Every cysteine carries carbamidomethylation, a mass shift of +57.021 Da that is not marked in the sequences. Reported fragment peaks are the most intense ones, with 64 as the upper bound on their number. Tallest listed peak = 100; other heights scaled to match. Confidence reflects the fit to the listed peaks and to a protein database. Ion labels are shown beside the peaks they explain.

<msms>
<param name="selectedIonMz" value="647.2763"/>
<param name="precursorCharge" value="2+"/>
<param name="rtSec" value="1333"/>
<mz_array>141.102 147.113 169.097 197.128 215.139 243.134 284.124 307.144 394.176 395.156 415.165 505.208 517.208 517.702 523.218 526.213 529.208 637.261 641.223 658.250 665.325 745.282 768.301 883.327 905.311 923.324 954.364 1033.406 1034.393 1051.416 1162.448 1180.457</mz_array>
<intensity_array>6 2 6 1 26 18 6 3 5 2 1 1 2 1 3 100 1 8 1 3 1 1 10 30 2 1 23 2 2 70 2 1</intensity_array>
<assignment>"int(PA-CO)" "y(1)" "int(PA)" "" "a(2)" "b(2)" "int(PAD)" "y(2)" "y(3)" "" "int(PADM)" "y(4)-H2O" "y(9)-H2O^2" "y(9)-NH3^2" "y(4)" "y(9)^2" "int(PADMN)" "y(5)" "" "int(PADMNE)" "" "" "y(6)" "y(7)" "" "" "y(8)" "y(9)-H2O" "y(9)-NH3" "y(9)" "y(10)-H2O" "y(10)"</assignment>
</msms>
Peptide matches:
1. IEPADMNESCK [0.99]
PTMs: only the fixed ones; Calculated mass: 1292.5377 Da; Mass error: +0.3 ppm; Backbone bonds with an ion: 10 of 10; Species: Homo sapiens; Order not shown by the fragments: none

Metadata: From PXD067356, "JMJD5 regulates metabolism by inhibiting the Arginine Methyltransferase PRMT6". Species listed for the study: Homo sapiens and Mus musculus. Recorded for this sample: genotype: JMJD5 wild type. Digest: trypsin. How were the spectra acquired? On Orbitrap Fusion Lumos, using HCD.